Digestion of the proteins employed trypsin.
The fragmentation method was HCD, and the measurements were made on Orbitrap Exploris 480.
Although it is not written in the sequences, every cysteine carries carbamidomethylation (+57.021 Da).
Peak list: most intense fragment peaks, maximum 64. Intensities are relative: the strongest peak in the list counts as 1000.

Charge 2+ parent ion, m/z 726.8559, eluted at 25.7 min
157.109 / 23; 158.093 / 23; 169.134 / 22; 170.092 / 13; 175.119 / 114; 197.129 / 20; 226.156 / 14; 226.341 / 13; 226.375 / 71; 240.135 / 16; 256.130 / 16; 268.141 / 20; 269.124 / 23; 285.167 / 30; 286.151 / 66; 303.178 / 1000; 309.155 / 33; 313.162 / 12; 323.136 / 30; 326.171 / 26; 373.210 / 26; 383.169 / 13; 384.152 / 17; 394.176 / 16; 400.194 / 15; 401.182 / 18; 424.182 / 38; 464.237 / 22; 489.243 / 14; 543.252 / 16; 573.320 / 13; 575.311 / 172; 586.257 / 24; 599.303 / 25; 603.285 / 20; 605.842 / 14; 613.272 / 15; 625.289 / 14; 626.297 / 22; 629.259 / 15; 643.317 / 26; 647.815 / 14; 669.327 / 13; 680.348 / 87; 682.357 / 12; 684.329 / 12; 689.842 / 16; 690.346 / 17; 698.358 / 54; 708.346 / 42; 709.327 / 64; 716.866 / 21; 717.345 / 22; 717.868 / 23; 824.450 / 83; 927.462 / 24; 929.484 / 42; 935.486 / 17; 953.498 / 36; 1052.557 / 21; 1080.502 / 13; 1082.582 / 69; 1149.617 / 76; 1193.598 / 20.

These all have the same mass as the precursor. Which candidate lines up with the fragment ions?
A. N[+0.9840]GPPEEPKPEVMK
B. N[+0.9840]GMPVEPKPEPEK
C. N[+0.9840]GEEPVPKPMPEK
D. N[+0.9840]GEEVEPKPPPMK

Option B. Matched b and y fragment ions: 0 for A, 9 for B, 2 for C and 0 for D.

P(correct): 0.95
Annotated peaks:
575.311: y10(2+)
824.450: y7
1149.617: y10
953.498: y8
373.210: y3
599.303: y5
1052.557: y9
935.486: y8-18
629.259: b6
1080.502: b10